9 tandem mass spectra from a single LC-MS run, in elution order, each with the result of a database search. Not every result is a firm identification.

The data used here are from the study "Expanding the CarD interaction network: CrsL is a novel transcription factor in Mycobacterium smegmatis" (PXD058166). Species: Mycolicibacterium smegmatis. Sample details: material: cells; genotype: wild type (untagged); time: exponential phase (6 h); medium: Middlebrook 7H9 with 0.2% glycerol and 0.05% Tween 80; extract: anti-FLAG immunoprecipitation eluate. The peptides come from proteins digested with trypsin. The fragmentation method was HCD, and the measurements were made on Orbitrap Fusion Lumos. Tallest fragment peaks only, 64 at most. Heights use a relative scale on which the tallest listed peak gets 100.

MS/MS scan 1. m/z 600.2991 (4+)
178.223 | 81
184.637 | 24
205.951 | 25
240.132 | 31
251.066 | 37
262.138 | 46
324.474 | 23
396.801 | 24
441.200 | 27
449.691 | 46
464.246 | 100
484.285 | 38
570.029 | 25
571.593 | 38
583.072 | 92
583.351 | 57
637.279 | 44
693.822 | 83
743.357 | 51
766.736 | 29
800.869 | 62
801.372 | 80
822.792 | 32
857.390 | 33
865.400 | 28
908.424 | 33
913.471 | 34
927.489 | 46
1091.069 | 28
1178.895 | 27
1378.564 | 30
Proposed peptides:
1) RLVDVSQDVIVREHDCETER [0.90]
From protein: DNA-directed RNA polymerase subunit beta' (rpoC, A0QS66) | Organism: Mycolicibacterium smegmatis
Ion assignments: 637.279 [y10++], 693.822 [y11++], 743.357 [y12++], 800.869 [y13++], 908.424 [y15++], 484.285 [b4], 583.351 [b5], 913.471 [b8], 801.372 [y13++ isotope]

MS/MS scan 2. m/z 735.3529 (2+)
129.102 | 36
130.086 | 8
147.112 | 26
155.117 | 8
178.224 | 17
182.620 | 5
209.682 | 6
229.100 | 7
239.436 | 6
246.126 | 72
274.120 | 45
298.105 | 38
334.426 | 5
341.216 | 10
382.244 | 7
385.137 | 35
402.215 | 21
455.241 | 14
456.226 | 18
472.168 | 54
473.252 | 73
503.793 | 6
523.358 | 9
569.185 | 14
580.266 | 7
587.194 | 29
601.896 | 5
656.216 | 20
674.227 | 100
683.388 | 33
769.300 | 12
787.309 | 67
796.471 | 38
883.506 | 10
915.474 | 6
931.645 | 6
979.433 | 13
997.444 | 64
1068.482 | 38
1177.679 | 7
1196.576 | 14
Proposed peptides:
1) C(+57.02)LKAPILSDSSC(+47.98)K [0.90]
From protein: Serine protease 1 (PRSS1, P00760) | Organism: Bos taurus
Ion assignments: 147.112 [y1], 298.105 [y2], 385.137 [y3], 472.168 [y4], 587.194 [y5], 674.227 [y6], 787.309 [y7], 997.444 [y9], 1068.482 [y10], 1196.576 [y11], 274.120 [b2], 402.215 [b3], 473.252 [b4], 683.388 [b6], 796.471 [b7], 883.506 [b8], 129.102 [y1-H2O], 130.086 [y1-NH3], 569.185 [y5-H2O], 656.216 [y6-H2O], 769.300 [y7-H2O], 979.433 [y9-H2O], 455.241 [b4-H2O], 456.226 [b4-NH3], 246.126 [a2]

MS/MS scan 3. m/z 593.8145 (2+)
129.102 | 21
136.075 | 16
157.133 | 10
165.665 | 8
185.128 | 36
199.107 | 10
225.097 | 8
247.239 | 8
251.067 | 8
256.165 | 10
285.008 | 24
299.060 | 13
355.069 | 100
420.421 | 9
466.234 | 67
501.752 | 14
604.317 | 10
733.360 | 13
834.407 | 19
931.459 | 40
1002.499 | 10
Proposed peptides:
1) IAAPTEW(+15.99)QVR [0.70]
Ion assignments: 604.317 [y4], 733.360 [y5], 834.407 [y6], 931.459 [y7], 466.234 [y7++], 1002.499 [y8], 501.752 [y8++], 185.128 [b2], 256.165 [b3], 157.133 [a2], 199.107 [internal-PT]

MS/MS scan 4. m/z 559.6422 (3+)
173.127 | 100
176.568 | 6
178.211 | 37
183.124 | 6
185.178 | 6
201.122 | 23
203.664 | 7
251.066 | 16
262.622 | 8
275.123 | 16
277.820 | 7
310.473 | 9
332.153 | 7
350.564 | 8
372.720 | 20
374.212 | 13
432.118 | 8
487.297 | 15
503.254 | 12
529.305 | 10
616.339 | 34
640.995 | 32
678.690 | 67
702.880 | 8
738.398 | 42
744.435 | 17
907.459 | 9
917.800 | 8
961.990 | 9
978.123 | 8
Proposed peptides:
1) SLAERIVYGALEQAR with an M+1 precursor [0.90]
From protein: Small ribosomal subunit protein uS7 (rpsG, A0QS97) | Organism: Mycolicibacterium smegmatis
Ion assignments: 374.212 [y3], 503.254 [y4], 616.339 [y5], 907.459 [y8], 702.880 [y12++], 738.398 [y13++], 201.122 [b2], 173.127 [a2]

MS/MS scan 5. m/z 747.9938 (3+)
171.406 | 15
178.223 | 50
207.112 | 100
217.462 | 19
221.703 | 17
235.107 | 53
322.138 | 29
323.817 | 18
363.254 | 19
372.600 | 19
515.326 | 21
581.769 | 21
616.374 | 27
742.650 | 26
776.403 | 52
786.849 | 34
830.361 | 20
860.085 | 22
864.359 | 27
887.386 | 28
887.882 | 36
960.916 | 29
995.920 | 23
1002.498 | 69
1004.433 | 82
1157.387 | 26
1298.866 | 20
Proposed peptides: no reliable match

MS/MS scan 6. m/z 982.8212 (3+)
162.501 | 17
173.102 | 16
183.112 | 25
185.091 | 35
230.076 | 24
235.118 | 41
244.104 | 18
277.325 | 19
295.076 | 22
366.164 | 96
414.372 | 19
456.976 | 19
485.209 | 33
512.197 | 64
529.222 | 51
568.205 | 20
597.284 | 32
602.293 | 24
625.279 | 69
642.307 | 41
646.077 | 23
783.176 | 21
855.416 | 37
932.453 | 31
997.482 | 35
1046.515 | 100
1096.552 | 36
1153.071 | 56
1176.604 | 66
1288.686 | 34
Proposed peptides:
1) LGEDNINVVEGNEQFISASKSIVHPSY [0.90]
From protein: Serine protease 1 (PRSS1, P00760) | Organism: Bos taurus
Ion assignments: 366.164 [y3], 602.293 [y5], 1288.686 [y12], 932.453 [y17++], 1046.515 [y19++], 1153.071 [y21++], 529.222 [b5], 642.307 [b6], 855.416 [b8], 485.209 [y4-H2O], 512.197 [b5-NH3], 625.279 [b6-NH3], 185.091 [internal-PS], 230.076 [internal-DN], 235.118 [internal-HP]

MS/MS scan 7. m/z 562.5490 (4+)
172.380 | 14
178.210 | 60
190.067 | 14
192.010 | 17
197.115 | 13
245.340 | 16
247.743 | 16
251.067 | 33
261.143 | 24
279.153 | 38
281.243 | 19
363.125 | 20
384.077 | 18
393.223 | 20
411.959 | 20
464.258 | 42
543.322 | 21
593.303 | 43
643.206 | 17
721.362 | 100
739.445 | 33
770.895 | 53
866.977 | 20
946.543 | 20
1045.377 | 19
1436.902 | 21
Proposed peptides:
1) GMTRPAESVVRAADVIEAFAR with an M+1 precursor [0.90]
From protein: Glycosyl transferase (gtf1, A0QPG4) | Organism: Mycolicibacterium smegmatis
Ion assignments: 393.223 [y3], 197.115 [y3++], 464.258 [y4], 593.303 [y5], 721.362 [b14++], 770.895 [b15++]

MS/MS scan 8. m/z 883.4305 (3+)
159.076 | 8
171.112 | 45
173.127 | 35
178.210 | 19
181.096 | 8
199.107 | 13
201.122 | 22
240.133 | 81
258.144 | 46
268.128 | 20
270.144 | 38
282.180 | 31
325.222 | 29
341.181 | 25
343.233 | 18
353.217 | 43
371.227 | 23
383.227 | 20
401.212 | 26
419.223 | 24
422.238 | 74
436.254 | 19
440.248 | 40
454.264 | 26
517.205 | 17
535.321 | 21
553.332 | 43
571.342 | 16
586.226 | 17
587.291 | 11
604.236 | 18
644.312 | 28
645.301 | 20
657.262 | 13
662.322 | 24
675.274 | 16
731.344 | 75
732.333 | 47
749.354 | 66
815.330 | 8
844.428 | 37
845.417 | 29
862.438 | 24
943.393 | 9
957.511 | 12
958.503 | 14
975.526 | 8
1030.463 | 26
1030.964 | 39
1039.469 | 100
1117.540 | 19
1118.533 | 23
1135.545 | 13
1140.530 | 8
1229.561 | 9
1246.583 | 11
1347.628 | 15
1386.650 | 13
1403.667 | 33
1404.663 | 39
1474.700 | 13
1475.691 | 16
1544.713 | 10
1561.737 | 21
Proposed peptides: no peptide assigned

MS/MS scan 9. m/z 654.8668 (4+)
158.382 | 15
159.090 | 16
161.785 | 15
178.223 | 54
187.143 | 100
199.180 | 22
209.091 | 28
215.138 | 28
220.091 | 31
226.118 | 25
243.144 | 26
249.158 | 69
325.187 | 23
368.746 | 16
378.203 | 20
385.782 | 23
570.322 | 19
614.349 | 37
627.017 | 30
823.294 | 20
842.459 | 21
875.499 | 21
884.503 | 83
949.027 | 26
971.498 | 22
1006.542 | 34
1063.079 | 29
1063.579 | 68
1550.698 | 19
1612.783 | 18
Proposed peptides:
1) TIYILDEPTTGLHFEDIRKLLK with an M+1 precursor [0.90]
From protein: UvrABC system protein A (uvrA, A0QYW4) | Organism: Mycolicibacterium smegmatis
Ion assignments: 187.143 [y3++], 385.782 [y6++], 884.503 [y15++], 949.027 [y16++], 1006.542 [y17++], 1063.079 [y18++], 215.138 [b2], 378.203 [b3], 875.499 [y15-H2O++], 1063.579 [y18++ isotope]